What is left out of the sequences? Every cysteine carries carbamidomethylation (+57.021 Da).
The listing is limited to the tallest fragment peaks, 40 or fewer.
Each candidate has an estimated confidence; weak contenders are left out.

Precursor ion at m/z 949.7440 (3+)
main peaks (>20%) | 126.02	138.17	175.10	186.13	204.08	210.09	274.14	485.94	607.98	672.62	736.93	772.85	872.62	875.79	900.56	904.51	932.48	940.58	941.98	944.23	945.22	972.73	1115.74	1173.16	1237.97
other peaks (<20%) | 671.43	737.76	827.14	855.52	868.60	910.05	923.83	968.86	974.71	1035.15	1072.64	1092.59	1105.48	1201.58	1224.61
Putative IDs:
#1 RGGEERVGEEDEEAAEAEAEAEEAER	90%
Chemical formula: C111H175N35O53
Calculated monoisotopic mass: 2846.2074 Da
Explained intensity: 29%
Protein match: Neurosecretory protein VGF (VGF, O15240)
Residues: 372-397
Protein's organism: Homo sapiens
Precursor neutral mass: 2846.210 Da
Peaks accounted for:
m/z 607.98: b11++
m/z 972.73: b18++
m/z 872.62: b16++
m/z 672.62: b19+++ or b12++
m/z 736.93: b13++
m/z 186.13: a2
m/z 175.10: y1
m/z 904.51: y8
m/z 1072.64: b20++
m/z 1224.61: y22++

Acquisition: Sample species: Homo sapiens. CSF (1 mL) taken before anesthetic administration, centrifuged within one hour, stored at -80 °C; label-free LC-MS/MS on an Orbitrap Fusion Lumos. Conditions of this sample: material: cerebrospinal fluid. enzyme=trypsin. The peptide ions were fragmented by HCD; the mass spectrometer was Orbitrap Fusion Lumos. The fragment scans are low resolution (about ±0.5 m/z).